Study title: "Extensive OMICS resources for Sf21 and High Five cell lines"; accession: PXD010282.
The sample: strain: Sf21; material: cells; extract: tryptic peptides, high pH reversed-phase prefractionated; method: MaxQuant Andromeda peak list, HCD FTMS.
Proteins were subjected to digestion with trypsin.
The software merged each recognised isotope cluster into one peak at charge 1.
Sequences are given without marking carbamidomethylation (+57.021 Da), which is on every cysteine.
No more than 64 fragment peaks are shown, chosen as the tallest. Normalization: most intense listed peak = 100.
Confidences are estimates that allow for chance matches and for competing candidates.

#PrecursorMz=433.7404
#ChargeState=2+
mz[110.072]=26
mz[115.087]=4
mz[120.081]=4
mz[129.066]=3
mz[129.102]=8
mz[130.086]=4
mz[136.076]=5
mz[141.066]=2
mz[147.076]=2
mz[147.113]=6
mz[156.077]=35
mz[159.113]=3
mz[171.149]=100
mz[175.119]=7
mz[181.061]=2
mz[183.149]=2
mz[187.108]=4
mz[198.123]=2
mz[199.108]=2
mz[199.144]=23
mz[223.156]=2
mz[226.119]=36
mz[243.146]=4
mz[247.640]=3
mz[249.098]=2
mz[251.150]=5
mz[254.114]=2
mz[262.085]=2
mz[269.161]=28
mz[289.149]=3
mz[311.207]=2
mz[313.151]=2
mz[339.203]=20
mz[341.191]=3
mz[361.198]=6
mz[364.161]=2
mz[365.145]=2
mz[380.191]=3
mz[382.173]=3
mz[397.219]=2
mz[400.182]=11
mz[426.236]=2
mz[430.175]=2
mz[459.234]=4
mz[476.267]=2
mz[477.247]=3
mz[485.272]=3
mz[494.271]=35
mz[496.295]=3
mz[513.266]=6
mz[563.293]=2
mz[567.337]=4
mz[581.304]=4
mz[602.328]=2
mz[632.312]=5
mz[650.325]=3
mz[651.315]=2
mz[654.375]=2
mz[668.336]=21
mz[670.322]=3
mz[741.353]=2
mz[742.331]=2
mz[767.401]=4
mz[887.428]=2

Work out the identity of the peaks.
y1 (156.077); y2 (269.161); y3 (397.219); y4 (494.271); y4^2 (247.640); y5 (581.304); y6 (668.336); y7 (767.401); b2 (199.144); y2-H2O (251.150); y3-NH3 (380.191); y4-NH3 (477.247); y5-H2O (563.293); y6-H2O (650.325); y6-NH3 (651.315); a2 (171.149); int VS-CO (159.113); int VS (187.108); int PQ-CO (198.123); int PQ (226.119); int SPQ (313.151); int PQL (339.203); int SSPQ (400.182); int SPQL (426.236); immonium H (110.072)

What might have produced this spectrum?
VVSSPQLH, 99%

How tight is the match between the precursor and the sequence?
Taking 433.7402 as the calculated m/z, the error equals +0.6 ppm.

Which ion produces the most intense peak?
mz=171.149; ion=a2; description=the first 2 residues (VV), charge 1+, minus CO